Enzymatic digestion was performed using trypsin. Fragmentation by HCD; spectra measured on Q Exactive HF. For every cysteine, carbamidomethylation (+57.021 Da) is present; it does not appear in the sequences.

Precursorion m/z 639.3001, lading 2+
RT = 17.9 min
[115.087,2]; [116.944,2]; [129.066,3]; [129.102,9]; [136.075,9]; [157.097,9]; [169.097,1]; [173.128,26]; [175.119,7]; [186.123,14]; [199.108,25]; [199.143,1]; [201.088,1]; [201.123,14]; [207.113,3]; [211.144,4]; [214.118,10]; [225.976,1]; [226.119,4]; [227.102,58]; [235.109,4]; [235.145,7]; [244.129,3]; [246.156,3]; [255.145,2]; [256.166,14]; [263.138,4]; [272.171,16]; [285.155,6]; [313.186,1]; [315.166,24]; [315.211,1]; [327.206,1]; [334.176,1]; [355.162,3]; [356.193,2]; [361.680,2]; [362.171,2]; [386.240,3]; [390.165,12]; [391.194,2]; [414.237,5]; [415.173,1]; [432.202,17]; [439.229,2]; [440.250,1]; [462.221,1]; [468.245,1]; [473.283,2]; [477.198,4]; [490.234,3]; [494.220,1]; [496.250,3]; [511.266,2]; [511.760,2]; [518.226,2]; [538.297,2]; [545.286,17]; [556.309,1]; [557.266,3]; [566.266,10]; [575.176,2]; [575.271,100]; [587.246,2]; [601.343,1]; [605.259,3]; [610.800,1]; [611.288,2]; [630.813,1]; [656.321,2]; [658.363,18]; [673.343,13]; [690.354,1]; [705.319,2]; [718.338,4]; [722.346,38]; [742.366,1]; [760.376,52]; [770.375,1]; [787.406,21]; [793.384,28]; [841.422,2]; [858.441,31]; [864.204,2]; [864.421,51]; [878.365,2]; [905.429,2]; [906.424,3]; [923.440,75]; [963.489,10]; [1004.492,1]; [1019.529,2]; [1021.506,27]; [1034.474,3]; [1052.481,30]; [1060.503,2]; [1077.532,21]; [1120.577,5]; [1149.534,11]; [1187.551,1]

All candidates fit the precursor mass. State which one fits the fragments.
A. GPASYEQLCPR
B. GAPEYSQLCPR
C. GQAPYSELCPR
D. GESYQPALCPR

Choice B, GAPEYSQLCPR. Matched b and y ions: 9 for A, 16 for B, 5 for C and 7 for D.

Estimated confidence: very strong, 99%
Identified fragments: y9++ (575.271); y7+ (923.440); internal PE (227.102); y6+ (760.376); y8+ (1052.481); internal PE-CO (199.108); y3+ (432.202); y4+ (545.286); y2+ (272.171); y5+ (673.343); internal PEY (390.165); y9+ (1149.534); y9-H2O++ (566.266); immonium Y (136.075); y1+ (175.119); internal PEYSQL (718.338); b3+ (226.119); internal PEYS (477.198); b2+ (129.066); y8-H2O+ (1034.474); b6+ (605.259); b4+ (355.162); b5+ (518.226); b6-H2O+ (587.246); y2-NH3+ (255.145); y7-H2O+ (905.429); y5-NH3+ (656.321); internal AP (169.097); y7++ (462.221); y3-NH3+ (415.173); y6-H2O+ (742.366)